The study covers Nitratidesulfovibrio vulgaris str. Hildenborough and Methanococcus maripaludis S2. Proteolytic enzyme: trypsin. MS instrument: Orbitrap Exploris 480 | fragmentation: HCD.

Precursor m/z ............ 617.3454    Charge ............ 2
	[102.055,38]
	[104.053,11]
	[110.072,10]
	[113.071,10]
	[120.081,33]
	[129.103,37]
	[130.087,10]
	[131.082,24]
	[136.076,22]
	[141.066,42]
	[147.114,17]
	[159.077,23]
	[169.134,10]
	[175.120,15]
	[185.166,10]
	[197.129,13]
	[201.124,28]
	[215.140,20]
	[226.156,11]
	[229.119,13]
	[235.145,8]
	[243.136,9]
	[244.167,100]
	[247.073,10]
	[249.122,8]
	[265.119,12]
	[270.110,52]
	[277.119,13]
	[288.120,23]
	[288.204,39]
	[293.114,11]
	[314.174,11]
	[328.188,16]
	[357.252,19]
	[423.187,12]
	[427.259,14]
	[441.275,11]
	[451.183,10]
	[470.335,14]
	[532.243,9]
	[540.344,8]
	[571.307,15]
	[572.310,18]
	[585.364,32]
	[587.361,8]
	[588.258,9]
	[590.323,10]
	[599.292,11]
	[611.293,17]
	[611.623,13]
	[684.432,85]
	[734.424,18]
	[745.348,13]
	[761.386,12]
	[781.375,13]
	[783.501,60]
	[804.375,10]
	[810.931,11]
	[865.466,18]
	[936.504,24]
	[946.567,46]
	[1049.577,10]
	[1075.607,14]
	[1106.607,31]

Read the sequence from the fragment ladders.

Neutral mass 1232.676 Da (precursor m/z 617.3454, 2+).

Reading from the C-terminal end, the y series starts at water plus a proton (19.018):
y1 147.114: +128.096 = K
y2 244.167: +97.053 = P
y3 357.252: +113.085 = L/I
y4 470.335: +113.083 = L/I
y5 585.364: +115.029 = D
y6 684.432: +99.068 = V
y7 783.501: +99.069 = V
y8 946.567: +163.066 = Y
y9 1075.607: +129.040 = E
Intact peptide (MH+) less the final y ion: 158.08 = a gap, perhaps A + S, or G + T

b series (read from the N-terminus; start 1.007, a proton):
b2 159.077: +158.070 = a gap, perhaps A + S, or G + T
b3 288.120: +129.043 = E
b4 451.183: +163.063 = Y

So far the sequence reads <gap 158.070>EYVVDLLPK, with masses in place of the unread parts. L stands for leucine or isoleucine, which have the same mass.

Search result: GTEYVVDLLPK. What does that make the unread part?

158.070: GT, 158.069 by calculation
Its calculated mass is 1232.665 Da, and the precursor gives 1232.676.

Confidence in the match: 0.99
Fragment annotation:
mz,ion
244.167,y2+
684.432,y6+
783.501,y7+
270.110,b3-H2O+
946.567,y8+
141.066,b2-H2O+
102.055,imm E
129.103,y1-H2O+
585.364,y5+
201.124,internal-DL-CO
131.082,a2+
159.077,b2+
288.120,b3+
136.076,imm Y
357.252,y3+
147.114,y1+
328.188,internal-VDL
427.259,internal-VVDL
1075.607,y9+
470.335,y4+
229.119,internal-DL
265.119,internal-EY-CO
423.187,a4+
441.275,internal-VDLL
293.114,internal-EY
314.174,internal-VVD
226.156,y2-H2O+
451.183,b4+
130.087,y1-NH3+
532.243,b5-H2O+